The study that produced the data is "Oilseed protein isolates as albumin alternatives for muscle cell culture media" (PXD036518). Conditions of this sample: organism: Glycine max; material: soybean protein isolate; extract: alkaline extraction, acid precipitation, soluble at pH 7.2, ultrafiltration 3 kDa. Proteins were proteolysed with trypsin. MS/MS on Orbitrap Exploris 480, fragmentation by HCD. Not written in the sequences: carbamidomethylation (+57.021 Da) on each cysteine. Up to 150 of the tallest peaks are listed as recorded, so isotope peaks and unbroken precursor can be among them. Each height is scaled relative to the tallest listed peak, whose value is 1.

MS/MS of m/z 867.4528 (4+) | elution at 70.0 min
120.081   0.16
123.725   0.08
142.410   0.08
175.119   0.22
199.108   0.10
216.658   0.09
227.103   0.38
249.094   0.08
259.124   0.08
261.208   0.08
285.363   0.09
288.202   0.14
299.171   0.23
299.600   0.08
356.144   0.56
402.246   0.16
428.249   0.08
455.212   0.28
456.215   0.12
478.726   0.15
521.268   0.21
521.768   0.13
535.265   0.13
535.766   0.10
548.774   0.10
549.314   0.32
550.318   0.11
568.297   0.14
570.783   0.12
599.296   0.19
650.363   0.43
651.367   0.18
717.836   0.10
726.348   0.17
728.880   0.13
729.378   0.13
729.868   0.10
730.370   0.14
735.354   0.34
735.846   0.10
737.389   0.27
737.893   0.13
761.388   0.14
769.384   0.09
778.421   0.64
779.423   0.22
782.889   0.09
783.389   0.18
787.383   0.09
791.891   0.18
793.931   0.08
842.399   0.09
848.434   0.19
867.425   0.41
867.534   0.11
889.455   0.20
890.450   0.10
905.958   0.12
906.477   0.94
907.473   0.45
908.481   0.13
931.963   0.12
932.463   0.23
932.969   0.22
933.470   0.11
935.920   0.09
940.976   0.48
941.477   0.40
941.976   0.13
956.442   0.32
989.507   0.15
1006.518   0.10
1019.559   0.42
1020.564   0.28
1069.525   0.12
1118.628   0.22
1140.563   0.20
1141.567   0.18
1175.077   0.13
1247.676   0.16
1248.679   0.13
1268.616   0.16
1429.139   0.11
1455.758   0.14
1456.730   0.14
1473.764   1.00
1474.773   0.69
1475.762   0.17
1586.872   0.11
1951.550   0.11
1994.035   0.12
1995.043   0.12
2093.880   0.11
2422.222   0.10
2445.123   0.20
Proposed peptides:
  TN(+0.98)DRPSIGNLAGANSLLNALPEEVIQQTFNLR (confidence 0.85)
  none of these (confidence 0.15)
Molecular formula: C149H244N44O51; Error: -0.9 ppm; Explained intensity: 81%; Cleavages seen: 21 of 31; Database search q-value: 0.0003; Protein: Glycinin G3 (GY3, P11828); Taxon: Glycine max; Stretches of unproven order: T1-G8, N14-S15, N18-A19, P21-E22
Peaks accounted for:
175.12	y1
288.20	y2
402.25	y3
549.31	y4
650.36	y5
778.42	y6
906.48	y7
1019.56	y8
1118.63	y9
1247.68	y10
1473.76	y12
737.39	y12^2
1586.87	y13
793.93	y13^2
842.40	b8
956.44	b9
478.73	b9^2
1069.53	b10
535.27	b10^2
1140.56	b11
570.78	b11^2
599.30	b12^2
1268.62	b13
735.35	b15^2
791.89	b16^2
848.43	b17^2
940.98	b19^2
1994.04	b20
1175.08	b23^2
761.39	y6-NH3
889.46	y7-NH3
1455.76	y12-H2O
1456.73	y12-NH3
728.88	y12-NH3^2
726.35	b15-H2O^2
782.89	b16-H2O^2
783.39	b16-NH3^2
931.96	b19-H2O^2
932.46	b19-NH3^2
199.11	internal-PE-CO
227.10	internal-PE
299.17	internal-NLA
356.14	internal-PEE
428.25	internal-NSLL
455.21	internal-PEEV
568.30	internal-PEEVI
120.08	imm(F)
456.22	internal-PEEV 13C
535.77	b10^2 13C
550.32	y4 13C
651.37	y5 13C
729.38	y12-NH3^2 13C
737.89	y12^2 13C
779.42	y6 13C
907.47	y7 13C
908.48	y7 13C2
932.97	b19-NH3^2 13C
933.47	b19-NH3^2 13C2
941.48	b19^2 13C
941.98	b19^2 13C2
1020.56	y8 13C
1141.57	b11 13C
1248.68	y10 13C
1474.77	y12 13C
1995.04	b20 13C